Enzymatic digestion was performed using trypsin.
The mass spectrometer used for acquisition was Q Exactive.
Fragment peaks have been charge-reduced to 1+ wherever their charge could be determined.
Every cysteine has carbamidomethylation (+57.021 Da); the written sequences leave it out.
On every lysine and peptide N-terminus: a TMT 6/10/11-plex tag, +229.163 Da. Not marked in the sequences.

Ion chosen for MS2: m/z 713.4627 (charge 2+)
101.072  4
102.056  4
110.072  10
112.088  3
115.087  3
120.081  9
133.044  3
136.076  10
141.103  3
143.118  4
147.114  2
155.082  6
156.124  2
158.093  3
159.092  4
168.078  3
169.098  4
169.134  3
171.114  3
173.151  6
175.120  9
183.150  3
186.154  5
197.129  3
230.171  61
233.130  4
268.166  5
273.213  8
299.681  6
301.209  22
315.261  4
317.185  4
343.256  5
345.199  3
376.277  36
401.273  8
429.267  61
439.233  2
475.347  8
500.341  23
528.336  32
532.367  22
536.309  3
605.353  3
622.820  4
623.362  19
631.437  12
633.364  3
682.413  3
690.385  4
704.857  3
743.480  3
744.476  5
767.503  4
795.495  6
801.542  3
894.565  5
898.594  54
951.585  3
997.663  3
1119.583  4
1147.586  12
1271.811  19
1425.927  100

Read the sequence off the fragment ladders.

At charge 2+, a precursor m/z of 713.4627 gives a neutral mass of 1424.911 Da.

Reading the y ions from the C-terminus, with water plus a proton (19.018) as the start:
y1 376.277: +357.259 = K(+229.16)
y2 475.347: +99.070 = V
y3 532.367: +57.020 = G
y4 631.437: +99.070 = V
y6 801.542: +170.105 = a mass that would fit A + V, or G + L/I
y7 898.594: +97.052 = P
y8 997.663: +99.069 = V
Delta (MH+ - last y): 428.26 = a mass that would fit A + Q, after taking off the terminal +229.16

For the b series, read from the N-terminus and start from a proton (1.007):
b1 301.209: +300.202 = A with the terminal +229.16
b2 429.267: +128.058 = Q
b3 528.336: +99.069 = V
b5 682.413: +154.077 = a mass that would fit G + P
b6 795.495: +113.082 = L/I
b7 894.565: +99.070 = V
b8 951.585: +57.020 = G
From the last b ion up to MH+ less water: 456.32 = a mass that would fit K(+229.16) + V

b 682.413 plus y 801.542 differs from the neutral mass plus two protons by 57.03 = G

So the match is AQVPGIVGVK, and its mass works out to 1424.912 Da. Caveat: nothing in these steps tells L from I.

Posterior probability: 99%
Interpreted peaks: precursor = 1425.927; intact tag = 230.171; b2 = 429.267; y7 = 898.594; y1 = 376.277; b3 = 528.336; a3 = 500.341; y3 = 532.367; b1 = 301.209; y4 = 631.437; a1 = 273.213; y6^2+ = 401.273; y2 = 475.347; b6 = 795.495; int PG = 155.082; int PGI = 268.166; b7 = 894.565; int GI-CO = 143.118; a6 = 767.503; imm(Q) = 101.072; y8 = 997.663; int VP-CO = 169.134; b5 = 682.413; y6 = 801.542; int GI = 171.114; int VP = 197.129; b8 = 951.585